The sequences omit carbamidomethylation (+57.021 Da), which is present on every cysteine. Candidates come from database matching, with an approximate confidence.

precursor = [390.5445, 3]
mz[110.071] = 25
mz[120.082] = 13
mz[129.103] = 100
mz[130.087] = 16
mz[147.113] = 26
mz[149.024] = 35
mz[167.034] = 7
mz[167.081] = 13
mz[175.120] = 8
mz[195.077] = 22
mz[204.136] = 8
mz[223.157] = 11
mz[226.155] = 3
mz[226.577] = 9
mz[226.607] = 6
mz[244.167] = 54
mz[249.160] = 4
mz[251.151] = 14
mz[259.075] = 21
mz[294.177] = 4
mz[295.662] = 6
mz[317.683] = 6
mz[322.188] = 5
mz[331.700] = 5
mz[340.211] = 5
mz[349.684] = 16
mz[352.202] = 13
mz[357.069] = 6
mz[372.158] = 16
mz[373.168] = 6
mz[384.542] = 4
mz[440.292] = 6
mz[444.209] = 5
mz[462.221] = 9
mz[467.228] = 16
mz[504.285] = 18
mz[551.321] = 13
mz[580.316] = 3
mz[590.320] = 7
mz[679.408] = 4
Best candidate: HLTDLKEEGK
P(correct): 0.99
Chemical formula: C50H84N14O18; Bond coverage: 7 of 9; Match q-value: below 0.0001; Order taken from the database: H1-L2
Fragment matches:
| m/z | ion |
|---|---|
| 110.071 | imm H |
| 129.103 | y1-H2O |
| 130.087 | y1-NH3 |
| 147.113 | y1 |
| 204.136 | y2 |
| 223.157 | a2 |
| 251.151 | b2 |
| 295.662 | y5++ |
| 352.202 | b3 |
| 384.542 | precursor-H2O+++ |
| 444.209 | y4-H2O |
| 462.221 | y4 |
| 467.228 | b4 |
| 580.316 | b5 |
| 590.320 | y5 |

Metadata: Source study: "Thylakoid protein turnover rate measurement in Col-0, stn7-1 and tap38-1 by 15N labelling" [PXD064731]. Species of origin: Arabidopsis thaliana. Conditions of this sample: strain: Col-0; genotype: wild type; treatment: 15N metabolic labelling. Peptides were generated by digestion with trypsin. Fragmentation by HCD; spectra measured on Orbitrap Exploris 240.